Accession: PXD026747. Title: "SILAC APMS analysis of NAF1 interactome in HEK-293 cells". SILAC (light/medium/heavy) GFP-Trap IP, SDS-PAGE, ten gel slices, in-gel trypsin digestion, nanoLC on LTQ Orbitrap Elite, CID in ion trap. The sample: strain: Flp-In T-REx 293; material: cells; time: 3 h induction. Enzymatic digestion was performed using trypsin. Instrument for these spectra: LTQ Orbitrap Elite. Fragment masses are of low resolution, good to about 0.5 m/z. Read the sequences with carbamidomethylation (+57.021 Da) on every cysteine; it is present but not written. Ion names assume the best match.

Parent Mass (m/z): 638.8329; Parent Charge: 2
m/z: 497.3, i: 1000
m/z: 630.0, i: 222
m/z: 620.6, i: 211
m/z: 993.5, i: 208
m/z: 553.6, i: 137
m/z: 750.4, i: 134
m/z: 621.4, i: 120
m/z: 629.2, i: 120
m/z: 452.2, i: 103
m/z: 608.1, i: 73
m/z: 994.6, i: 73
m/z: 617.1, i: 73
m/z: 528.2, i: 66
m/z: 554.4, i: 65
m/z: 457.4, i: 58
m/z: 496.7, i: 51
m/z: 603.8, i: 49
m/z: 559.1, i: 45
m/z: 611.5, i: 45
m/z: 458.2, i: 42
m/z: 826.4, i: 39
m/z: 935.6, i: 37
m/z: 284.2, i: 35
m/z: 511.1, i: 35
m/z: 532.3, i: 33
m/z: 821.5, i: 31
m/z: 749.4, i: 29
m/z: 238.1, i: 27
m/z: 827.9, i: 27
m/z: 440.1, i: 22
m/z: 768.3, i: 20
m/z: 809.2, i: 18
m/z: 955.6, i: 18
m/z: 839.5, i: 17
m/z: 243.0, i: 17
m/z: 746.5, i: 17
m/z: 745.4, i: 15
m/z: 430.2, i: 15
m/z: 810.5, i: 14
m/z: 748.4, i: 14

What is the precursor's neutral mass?
Neutral mass = 2 × (m/z − 1.00728) = 1275.651 Da.

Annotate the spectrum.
{"238.1": "y2", "440.1": "y4", "768.3": "y8", "993.5": "y10", "497.3": "y10++", "553.6": "y11++", "284.2": "b3", "750.4": "y8-H2O", "630.0": "p-H2O++", "994.6": "y10 13C"}

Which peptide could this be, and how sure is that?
{"AVIPQGAAESDGR(+6.02)": 0.95}

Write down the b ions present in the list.
b3.

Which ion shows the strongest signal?
At m/z 497.3: y10++, corresponding to the last 10 residues (PQGAAESDGR), charge 2+.

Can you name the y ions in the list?
y2, y4, y8, y10 and y11.